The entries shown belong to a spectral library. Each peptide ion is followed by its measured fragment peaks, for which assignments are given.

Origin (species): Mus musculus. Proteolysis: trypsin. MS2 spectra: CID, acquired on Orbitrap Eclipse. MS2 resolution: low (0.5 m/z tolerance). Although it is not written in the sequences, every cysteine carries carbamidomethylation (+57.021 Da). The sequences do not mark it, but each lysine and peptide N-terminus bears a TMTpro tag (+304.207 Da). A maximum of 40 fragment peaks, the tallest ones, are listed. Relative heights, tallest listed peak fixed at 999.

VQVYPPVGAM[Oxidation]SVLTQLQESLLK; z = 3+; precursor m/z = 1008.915
404.40;83 b1
451.44;432 y1
564.52;386 y2
565.55;84 y2 isotope
631.35;102
677.64;92 y3
764.75;228 y4
765.98;234 b12-H2O++
766.63;65
794.55;999 b4
795.60;296 b4 isotope
831.57;95 b13++
893.69;149 y5
894.80;94 y5 isotope
1087.70;147 b7
1088.63;97 b7 isotope
1097.48;58
1116.42;226 y18++
1131.55;689 b18++
1134.92;131 y7
1165.57;64
1166.17;59
1174.63;66 b19++
1222.50;689 b20-H2O++
1223.45;132
1231.56;63 b20++
1287.70;69 b21++
1288.44;347
1361.77;56
1363.77;60 y9
1364.95;63 y9 isotope
1468.84;61
1548.82;130 b12
1550.00;67 b12 isotope
1649.96;77
1650.63;72
1651.36;81
1662.00;61 b13
1662.86;59 b13 isotope
1782.02;133
P(correct): 99%

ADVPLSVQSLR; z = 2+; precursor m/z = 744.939
376.26;76 b1
418.24;56
451.30;70
491.33;595 b2
531.35;128
590.39;250 b3
684.78;61
685.64;121
687.09;58
712.82;63
718.48;56
723.42;119
723.92;97
736.03;243 p-H2O++
764.97;64
800.57;101 b5
869.55;61 b6-H2O
887.55;67 b6
899.59;569 y8
958.54;254
968.52;67 b7-H2O
986.64;73 b7
998.65;999 y9
999.40;62
1036.60;58
1037.54;150
1038.30;66
1038.86;76
1039.57;96
1113.69;196 y10
1114.65;88
1259.79;75
1327.80;267
1328.72;270
1329.76;253
1330.70;545
1331.72;306
1332.74;248
1333.71;332
1334.75;201
P(correct): 99%